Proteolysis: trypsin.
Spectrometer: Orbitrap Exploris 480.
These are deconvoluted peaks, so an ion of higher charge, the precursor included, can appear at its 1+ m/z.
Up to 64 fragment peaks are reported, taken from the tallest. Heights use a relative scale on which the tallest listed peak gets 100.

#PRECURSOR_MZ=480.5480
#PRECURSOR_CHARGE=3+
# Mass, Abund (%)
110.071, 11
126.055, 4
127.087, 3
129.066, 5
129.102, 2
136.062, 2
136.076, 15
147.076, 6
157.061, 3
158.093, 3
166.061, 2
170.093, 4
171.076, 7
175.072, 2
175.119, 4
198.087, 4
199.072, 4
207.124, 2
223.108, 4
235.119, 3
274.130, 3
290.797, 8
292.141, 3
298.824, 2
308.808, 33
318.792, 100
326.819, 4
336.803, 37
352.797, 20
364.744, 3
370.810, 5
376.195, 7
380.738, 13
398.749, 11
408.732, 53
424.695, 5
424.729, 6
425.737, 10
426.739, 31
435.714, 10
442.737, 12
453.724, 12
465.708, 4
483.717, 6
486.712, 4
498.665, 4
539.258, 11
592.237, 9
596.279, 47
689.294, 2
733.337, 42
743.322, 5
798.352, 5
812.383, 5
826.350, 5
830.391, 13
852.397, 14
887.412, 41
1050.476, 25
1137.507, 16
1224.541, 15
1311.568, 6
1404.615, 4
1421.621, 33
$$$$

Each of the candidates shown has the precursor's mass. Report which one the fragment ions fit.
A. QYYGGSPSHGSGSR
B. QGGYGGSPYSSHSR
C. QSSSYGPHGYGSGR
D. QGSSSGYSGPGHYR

C: QSSSYGPHGYGSGR.

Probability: 0.99
Fragment matches: imm(H) (110.071), imm(Y) (136.076), y1-NH3+ (158.093), y1+ (175.119), b2-H2O+ (198.087), b2-NH3+ (199.072), GPH internal (292.141), y4+ (376.195), y5+ (539.258), b6-H2O+ (592.237), y6+ (596.279), b7-H2O+ (689.294), y7+ (733.337), y8-H2O+ (812.383), b8-H2O+ (826.350), y8+ (830.391), y9+ (887.412), y10+ (1050.476), y11+ (1137.507), y12+ (1224.541), y13+ (1311.568)